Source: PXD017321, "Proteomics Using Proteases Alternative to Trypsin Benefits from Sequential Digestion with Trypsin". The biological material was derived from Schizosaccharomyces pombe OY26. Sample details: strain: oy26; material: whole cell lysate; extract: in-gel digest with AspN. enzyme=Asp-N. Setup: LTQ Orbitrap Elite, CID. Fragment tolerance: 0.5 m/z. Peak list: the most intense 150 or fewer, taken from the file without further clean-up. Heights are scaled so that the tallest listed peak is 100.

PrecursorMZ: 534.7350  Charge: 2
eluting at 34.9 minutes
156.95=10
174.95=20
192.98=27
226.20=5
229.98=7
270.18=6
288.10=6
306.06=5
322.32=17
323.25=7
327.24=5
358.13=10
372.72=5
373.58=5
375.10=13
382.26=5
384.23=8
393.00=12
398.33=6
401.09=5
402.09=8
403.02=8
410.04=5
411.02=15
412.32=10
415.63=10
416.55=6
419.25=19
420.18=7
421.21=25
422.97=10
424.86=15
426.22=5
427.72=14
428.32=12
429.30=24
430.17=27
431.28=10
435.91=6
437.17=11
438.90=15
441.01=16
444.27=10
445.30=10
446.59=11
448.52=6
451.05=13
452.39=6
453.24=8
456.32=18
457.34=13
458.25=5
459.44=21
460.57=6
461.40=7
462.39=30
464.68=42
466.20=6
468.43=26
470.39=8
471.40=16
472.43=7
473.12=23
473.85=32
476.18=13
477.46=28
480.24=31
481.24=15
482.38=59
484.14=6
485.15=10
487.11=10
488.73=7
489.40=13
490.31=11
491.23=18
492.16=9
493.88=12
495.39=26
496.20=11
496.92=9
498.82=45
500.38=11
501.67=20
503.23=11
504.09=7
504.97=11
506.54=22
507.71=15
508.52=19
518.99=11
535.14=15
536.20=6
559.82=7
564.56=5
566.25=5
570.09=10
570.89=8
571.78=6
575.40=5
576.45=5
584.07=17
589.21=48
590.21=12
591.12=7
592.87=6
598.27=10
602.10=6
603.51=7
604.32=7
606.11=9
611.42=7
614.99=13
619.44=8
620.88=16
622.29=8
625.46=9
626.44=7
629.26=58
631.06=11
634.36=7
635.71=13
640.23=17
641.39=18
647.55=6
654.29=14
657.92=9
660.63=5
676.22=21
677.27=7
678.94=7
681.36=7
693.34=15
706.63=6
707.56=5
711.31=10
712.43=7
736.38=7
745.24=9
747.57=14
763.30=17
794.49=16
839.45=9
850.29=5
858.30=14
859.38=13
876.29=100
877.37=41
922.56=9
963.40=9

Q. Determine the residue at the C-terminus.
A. Serine, S.

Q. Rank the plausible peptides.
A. DNKAC[Carbamidomethyl]SSISS
ID confidence: near certain, 99%

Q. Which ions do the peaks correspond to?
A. b8 (876.29), b9^2+ (482.38), b5 (589.21), b8 M+1 (877.37), y5 (480.24), y2 (192.98), b4 (429.30), b6 (676.22), y6 (640.23), b7 (763.30), b8-H2O (858.30), b5 M+1 (590.21), y4 (393.00), y7 (711.31), b3 (358.13), y8 (839.45), b9 (963.40), b7-H2O (745.24), y6-H2O (622.29), b2 (229.98), b6 M+1 (677.27), y3-H2O (288.10), a4 (401.09), y3 (306.06)

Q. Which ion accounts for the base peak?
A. Peak m/z 876.29 -> b8: the first 8 residues (DNKACSSI), charge 1+.

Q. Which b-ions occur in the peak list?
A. b2, b3, b4, b5, b6, b7, b8 and b9.